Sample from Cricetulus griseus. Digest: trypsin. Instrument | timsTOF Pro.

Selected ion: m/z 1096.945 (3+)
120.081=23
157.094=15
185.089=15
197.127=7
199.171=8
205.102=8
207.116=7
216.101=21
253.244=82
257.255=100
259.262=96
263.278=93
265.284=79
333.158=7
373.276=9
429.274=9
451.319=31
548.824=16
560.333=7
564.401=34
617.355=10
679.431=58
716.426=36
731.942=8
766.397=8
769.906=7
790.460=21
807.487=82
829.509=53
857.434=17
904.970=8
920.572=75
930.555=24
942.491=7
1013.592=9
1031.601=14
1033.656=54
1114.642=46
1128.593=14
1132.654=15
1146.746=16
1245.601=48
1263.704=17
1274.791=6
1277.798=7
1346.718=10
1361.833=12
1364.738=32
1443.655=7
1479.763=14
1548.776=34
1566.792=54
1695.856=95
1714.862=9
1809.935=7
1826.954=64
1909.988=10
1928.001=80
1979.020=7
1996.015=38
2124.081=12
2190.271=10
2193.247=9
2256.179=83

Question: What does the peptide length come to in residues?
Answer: Residue count: 25.

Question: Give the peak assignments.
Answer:
y1 451.32
y2 564.40
y3 679.43
y4 807.49
y5 920.57
y6 1033.66
y7 1146.75
y8 1274.79
y9 1361.83
y10++ 731.94
b3 560.33
b4 617.36
b5 716.43
b6 829.51
b7 930.56
b8 1031.60
b9 1132.65
b10 1263.70
b11 1364.74
b12 1479.76
b13 1566.79
b15 1826.95
b16 1928.00
b19 2256.18
y4-NH3 790.46
b9-H2O 1114.64
b11-H2O 1346.72
b13-H2O 1548.78
b14-H2O 1695.86
b16-H2O 1909.99
Imm-F 120.08

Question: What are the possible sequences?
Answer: (+304.21)-GPTGVITTTMTDSFLTSQLLLQDLK(+304.21)
Certainty: 99%
Next best: none found

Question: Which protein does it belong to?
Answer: NADPH:adrenodoxin oxidoreductase, mitochondrial (Fdxr, A0A8C2LAK7), residues 404 to 428 (not unique: other genes encoding it, 1).

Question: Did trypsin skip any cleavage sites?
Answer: Count: 0.

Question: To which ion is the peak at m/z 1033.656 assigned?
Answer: What appears at m/z 1033.656 is y6, namely the last 6 residues (LLQDLK), charge 1+.

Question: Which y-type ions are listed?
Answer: y1, y2, y3, y4, y5, y6, y7, y8, y9 and y10.